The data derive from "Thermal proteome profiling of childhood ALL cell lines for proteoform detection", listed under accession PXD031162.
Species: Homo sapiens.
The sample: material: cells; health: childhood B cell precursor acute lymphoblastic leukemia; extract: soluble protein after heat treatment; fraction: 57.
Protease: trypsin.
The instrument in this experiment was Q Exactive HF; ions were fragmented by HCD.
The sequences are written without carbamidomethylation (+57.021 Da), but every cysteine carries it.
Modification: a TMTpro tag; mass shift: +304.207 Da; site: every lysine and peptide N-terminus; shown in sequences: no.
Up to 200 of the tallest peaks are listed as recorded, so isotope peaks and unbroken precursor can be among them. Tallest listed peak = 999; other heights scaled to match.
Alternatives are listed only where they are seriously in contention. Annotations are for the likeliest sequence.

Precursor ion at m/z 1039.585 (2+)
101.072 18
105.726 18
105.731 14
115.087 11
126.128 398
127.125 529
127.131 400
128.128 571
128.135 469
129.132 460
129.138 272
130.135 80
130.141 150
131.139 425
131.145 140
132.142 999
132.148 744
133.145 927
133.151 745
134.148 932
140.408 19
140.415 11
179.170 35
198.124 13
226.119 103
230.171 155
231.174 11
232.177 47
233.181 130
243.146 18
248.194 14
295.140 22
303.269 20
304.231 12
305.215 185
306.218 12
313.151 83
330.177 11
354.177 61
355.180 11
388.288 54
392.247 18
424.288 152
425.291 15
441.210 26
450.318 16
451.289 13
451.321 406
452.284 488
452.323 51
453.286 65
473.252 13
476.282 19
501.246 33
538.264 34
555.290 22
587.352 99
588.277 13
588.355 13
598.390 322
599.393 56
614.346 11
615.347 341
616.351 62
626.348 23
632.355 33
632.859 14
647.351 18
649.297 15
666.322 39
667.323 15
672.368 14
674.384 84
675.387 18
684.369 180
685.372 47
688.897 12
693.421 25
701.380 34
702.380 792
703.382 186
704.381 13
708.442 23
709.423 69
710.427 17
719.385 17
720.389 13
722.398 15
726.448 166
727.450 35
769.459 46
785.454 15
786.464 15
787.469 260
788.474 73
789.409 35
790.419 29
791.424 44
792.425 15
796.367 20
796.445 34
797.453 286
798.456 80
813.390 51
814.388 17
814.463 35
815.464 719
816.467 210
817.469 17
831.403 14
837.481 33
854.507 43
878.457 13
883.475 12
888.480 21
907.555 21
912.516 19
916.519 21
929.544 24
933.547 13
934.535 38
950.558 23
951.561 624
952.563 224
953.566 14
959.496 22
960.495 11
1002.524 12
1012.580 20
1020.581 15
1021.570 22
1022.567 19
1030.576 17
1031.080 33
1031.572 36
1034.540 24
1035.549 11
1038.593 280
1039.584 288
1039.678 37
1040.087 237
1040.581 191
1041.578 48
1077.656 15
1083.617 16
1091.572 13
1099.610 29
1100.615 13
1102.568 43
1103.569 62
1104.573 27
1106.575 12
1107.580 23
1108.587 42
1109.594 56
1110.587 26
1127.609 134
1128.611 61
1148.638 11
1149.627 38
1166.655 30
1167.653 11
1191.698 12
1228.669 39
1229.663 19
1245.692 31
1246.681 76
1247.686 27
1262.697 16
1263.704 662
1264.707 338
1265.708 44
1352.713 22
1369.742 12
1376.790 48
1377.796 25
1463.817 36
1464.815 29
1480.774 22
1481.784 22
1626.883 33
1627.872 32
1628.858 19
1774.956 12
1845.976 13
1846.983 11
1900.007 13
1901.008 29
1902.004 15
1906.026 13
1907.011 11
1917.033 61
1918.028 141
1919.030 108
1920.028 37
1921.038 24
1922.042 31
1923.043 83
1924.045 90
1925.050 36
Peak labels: 451.321 y1, 598.390 y2, 726.448 y3, 854.507 y4, 951.561 y5, 1166.655 y7, 1263.704 y8, 632.355 y8 2+, 1376.790 y9, 688.897 y9 2+, 1463.817 y10, 1626.883 y11, 452.284 b1, 615.347 b2, 702.380 b3, 815.464 b4, 912.516 b5, 1127.609 b7, 1352.713 b9, 1480.774 b10, 708.442 y3-H2O, 709.423 y3-NH3, 837.481 y4-NH3, 934.535 y5-NH3, 1020.581 y6-H2O, 1021.570 y6-NH3, 1148.638 y7-H2O, 1149.627 y7-NH3, 1245.692 y8-H2O, 1246.681 y8-NH3, 684.369 b3-H2O, 797.453 b4-H2O, 1109.594 b7-H2O, 424.288 a1, 587.352 a2, 674.384 a3, 787.469 a4, 1099.610 a7, 1030.576 precursor-H2O 2+, 1031.080 precursor-NH3 2+, 1039.584 precursor 2+, 198.124 int. PQ-CO, 226.119 int. PQ, 295.140 int. PQS-H2O, 313.151 int. PQS, 354.177 int. PQQ, 441.210 int. QSPQ, 501.246 int. PQQF, 538.264 int. PQSPQ, 666.322 int. PQSPQQ, 101.072 Imm-Q, 305.215 intact tag, 126.128 tag reporter, 127.125 tag reporter, 127.131 tag reporter, 128.128 tag reporter, 128.135 tag reporter, 129.132 tag reporter, 129.138 tag reporter, 130.135 tag reporter, 130.141 tag reporter, 131.139 tag reporter, 131.145 tag reporter, 132.142 tag reporter, 132.148 tag reporter, 133.145 tag reporter, 133.151 tag reporter, 134.148 tag reporter, 306.218 intact tag isotope, 355.180 int. PQQ isotope, 425.291 a1 isotope, 452.323 y1 isotope, 453.286 b1 isotope, 588.355 a2 isotope, 599.393 y2 isotope, 616.351 b2 isotope, 632.859 y8 2+ isotope, 667.323 int. PQSPQQ isotope, 675.387 a3 isotope, 685.372 b3-H2O isotope, 703.382 b3 isotope, 704.381 b3 2nd isotope, 710.427 y3-NH3 isotope, 727.450 y3 isotope, 788.474 a4 isotope, 798.456 b4-H2O isotope, 816.467 b4 isotope, 817.469 b4 2nd isotope, 952.563 y5 isotope, 953.566 y5 2nd isotope, 1022.567 y6-NH3 isotope, 1040.087 precursor 2+ isotope, 1040.581 precursor 2+ 2nd isotope, 1100.615 a7 isotope, 1128.611 b7 isotope, 1167.653 y7 isotope, 1247.686 y8-NH3 isotope, 1264.707 y8 isotope, 1265.708 y8 2nd isotope, 1377.796 y9 isotope, 1464.815 y10 isotope, 1481.784 b10 isotope
Proposed peptide: FYSLPQSPQQFK [99%]
Molecular formula: C86[13C]14H150N18[15N]4O25; Share of listed intensity explained: 85%; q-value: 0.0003; Taxon: Homo sapiens; Precursor neutral mass: 2077.155 Da